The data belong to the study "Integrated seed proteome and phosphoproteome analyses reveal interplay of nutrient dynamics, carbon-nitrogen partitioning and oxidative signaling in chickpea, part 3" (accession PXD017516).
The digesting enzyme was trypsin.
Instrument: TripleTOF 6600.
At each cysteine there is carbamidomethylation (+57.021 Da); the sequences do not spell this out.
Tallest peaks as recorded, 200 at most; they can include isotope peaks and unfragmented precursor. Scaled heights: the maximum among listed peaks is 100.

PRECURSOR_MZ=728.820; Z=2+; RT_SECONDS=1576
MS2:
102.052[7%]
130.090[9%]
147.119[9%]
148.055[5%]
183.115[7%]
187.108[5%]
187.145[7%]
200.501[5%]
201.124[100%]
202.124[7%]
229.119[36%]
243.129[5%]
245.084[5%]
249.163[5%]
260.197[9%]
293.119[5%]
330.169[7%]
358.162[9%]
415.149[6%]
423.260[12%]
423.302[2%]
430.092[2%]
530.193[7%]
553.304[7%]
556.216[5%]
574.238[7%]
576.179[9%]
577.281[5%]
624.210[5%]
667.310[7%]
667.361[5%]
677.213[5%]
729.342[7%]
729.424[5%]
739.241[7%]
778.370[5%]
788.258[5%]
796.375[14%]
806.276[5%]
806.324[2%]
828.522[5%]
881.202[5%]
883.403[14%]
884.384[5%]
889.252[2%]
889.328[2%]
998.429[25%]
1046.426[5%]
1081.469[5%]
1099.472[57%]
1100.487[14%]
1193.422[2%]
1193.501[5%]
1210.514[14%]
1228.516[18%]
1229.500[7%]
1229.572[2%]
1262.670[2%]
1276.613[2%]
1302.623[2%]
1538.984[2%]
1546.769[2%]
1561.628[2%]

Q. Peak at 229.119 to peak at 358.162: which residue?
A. The interval measures 129.043 and matches glutamate (E), residue mass 129.043.

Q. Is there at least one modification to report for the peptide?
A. None.

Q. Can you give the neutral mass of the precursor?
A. M = (m/z − 1.00728) × 2 = 1455.625 Da.

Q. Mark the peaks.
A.
* 260.197 = y2
* 423.260 = y3
* 796.375 = y6
* 883.403 = y7
* 998.429 = y8
* 1099.472 = y9
* 1228.516 = y10
* 229.119 = b2
* 358.162 = b3
* 574.238 = b5
* 778.370 = y6-H2O
* 1081.469 = y9-H2O
* 1210.514 = y10-H2O
* 556.216 = b5-H2O
* 201.124 = a2
* 330.169 = a3

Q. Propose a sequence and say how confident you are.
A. DLETDSEDEYLK
Estimated confidence: near certain, 99%

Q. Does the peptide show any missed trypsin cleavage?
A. There are none.

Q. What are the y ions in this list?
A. y2, y3, y6, y7, y8, y9 and y10.

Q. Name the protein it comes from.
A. Annexin (LOC101505799, A0A1S2YFJ4), residues 219 to 230.

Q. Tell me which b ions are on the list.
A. b2, b3 and b5.